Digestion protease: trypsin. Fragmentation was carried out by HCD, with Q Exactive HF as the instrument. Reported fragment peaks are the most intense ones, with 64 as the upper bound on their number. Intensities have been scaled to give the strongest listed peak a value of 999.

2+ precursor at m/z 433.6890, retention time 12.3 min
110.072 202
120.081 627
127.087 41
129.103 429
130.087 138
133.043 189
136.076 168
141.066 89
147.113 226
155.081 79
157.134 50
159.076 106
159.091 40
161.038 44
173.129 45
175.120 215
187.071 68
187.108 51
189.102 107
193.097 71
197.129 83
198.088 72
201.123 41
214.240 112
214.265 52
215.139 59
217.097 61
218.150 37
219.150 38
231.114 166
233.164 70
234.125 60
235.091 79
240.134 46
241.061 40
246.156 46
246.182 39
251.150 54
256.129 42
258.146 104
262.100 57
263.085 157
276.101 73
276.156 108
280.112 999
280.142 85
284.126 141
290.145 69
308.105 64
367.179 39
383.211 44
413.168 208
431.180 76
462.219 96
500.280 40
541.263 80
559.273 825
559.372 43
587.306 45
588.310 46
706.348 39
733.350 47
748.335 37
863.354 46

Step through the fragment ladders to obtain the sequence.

Precursor record: m/z 433.6890 | charge 2+ | neutral mass 865.363 Da.

y series, reading in from the C-terminus, initial value water plus a proton (19.018):
y1 147.113: +128.095 = K
y2 276.156: +129.043 = E
y(n) 462.219: +186.063 = a gap, perhaps W, or A + D, or E + G
y(n) 559.273: +97.054 = P
y(n) 706.348: +147.075 = F
Gap between the last y ion and the whole peptide (MH+): 160.02 = C(+57.02)

That gives C[Carbamidomethyl]FP(186.063 Da)EK; these steps do not settle the rest.

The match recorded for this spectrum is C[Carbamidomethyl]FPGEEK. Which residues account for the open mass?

186.063: GE, 186.064 by calculation
Whole peptide: calculated 865.364 Da, measured 865.363.

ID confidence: 98%
Ions assigned:
imm(F)	120.081
int. PG-CO	127.087
y1-H2O	129.103
y1-NH3	130.087
a1	133.043
y1	147.113
int. PG	155.081
int. GE-CO	159.076
int. GE	187.071
y2-H2O	258.146
y2	276.156
a2	280.112
y5^2	280.142
int. PGE	284.126
b2	308.105
int. PGEE	413.168
y4	462.219
y5-H2O	541.263
y5	559.273
y6	706.348